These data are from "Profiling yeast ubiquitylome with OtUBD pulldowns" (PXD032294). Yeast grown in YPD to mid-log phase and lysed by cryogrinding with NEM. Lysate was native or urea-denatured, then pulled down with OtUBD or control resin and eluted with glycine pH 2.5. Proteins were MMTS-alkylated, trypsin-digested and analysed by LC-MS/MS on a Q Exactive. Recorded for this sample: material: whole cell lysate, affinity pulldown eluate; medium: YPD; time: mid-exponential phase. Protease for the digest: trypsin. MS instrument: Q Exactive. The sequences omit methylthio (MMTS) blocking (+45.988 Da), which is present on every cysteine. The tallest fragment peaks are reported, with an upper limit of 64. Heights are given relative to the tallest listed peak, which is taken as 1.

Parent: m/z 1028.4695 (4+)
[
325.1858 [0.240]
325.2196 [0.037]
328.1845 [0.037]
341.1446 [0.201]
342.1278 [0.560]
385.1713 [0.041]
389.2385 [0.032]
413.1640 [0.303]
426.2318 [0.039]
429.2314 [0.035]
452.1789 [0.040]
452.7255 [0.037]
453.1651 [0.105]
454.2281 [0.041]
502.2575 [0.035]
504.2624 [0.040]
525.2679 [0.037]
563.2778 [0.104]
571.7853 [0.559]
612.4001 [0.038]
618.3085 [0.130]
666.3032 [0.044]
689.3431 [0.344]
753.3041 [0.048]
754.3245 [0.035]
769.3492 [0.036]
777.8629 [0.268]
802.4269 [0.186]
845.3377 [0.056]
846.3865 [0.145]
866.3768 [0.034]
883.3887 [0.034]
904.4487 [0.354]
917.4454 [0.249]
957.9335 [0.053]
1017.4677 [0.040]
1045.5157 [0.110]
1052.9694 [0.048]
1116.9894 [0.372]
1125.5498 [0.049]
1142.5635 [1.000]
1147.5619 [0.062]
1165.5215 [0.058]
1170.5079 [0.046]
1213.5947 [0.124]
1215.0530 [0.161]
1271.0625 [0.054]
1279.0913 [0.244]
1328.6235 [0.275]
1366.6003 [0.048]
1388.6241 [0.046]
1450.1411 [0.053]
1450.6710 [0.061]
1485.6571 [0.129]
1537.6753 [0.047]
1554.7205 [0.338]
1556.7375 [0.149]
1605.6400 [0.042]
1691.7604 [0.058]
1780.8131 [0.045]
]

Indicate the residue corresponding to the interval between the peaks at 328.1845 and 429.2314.
The interval measures 101.0469 and matches threonine (T), residue mass 101.0477.

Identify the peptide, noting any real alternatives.
VEVTSEDEKELESAAYDHAEPVQPEDAPQDIANDELK
Reliability: 90%
Also possible: none close

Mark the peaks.
- y3, 389.2385
- y4, 504.2624
- y5, 618.3085
- y6, 689.3431
- y7, 802.4269
- y8, 917.4454
- y9, 1045.5157
- y10, 1142.5635
- y10++, 571.7853
- y11, 1213.5947
- y12, 1328.6235
- y14, 1554.7205
- y14++, 777.8629
- b3, 328.1845
- b4, 429.2314
- b9, 1017.4677
- b12, 1388.6241
- b16, 1780.8131
- b20++, 1116.9894
- b21++, 1165.5215
- b22++, 1215.0530
- b23++, 1279.0913
- y10-NH3, 1125.5498
- y10-NH3++, 563.2778
- y14-NH3, 1537.6753
- y14-NH3++, 769.3492
- internal PVQ, 325.1858
- internal PQD, 341.1446
- internal PED, 342.1278
- internal PEDA, 413.1640
- internal EPVQ, 454.2281
- internal PQDIA, 525.2679
- internal PVQPED, 666.3032

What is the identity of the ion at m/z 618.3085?
Assignment for m/z 618.3085: y5, i.e. the last 5 residues (NDELK), charge 1+.